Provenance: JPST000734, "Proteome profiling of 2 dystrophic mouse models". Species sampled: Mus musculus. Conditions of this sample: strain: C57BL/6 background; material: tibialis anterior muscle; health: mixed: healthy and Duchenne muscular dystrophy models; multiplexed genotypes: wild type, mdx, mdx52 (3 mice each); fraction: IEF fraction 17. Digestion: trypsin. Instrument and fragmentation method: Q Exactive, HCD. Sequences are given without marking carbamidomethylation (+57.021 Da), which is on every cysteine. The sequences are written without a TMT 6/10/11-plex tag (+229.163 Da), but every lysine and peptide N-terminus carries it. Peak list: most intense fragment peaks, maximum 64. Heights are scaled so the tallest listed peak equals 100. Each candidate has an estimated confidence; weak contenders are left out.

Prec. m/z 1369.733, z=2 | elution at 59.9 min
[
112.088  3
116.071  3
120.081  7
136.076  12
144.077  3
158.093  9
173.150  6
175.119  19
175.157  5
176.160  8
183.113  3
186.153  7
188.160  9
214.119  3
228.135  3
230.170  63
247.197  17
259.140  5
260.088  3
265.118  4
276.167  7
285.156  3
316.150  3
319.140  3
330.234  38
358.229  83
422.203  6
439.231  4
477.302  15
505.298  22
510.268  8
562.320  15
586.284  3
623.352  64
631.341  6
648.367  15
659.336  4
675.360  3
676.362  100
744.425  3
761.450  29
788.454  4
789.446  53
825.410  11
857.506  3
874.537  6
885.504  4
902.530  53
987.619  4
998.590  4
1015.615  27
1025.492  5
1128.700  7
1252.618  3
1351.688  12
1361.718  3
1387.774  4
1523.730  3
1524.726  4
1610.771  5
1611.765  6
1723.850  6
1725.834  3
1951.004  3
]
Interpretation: QFGNILILSGDVNLAESDLAYTR
Confidence: 0.99
Other possibilities: n/a
PTMs: only the fixed ones
Backbone bonds with an ion: 18 of 22
Source protein: Spermine synthase (Sms, P97355)
Precursor neutral mass: 2737.451 Da
Peak assignments: 112.088: immonium R-NH3; 120.081: immonium F; 136.076: immonium Y; 158.093: y1-NH3; 175.119: y1; 214.119: internal VN; 228.135: internal NI; 230.170: cleaved tag; 259.140: y2-NH3; 260.088: internal SGD; 265.118: internal YT; 276.167: y2; 285.156: internal GNI; 316.150: internal SDL; 319.140: internal FGN; 330.234: a1; 358.229: b1; 422.203: y3-NH3; 439.231: y3; 477.302: a2; 505.298: b2; 510.268: y4; 562.320: b3; 623.352: y5; 648.367: a4; 659.336: b4-NH3; 676.362: b4; 761.450: a5; 789.446: b5; 825.410: y7; 874.537: a6; 885.504: b6-NH3; 902.530: b6; 987.619: a7; 998.590: b7-NH3; 1015.615: b7; 1025.492: y9; 1128.700: b8; 1252.618: y11; 1351.688: y12; 1387.774: b11; 1523.730: y14; 1524.726: y14 M+1; 1610.771: y15; 1611.765: y15 M+1; 1723.850: y16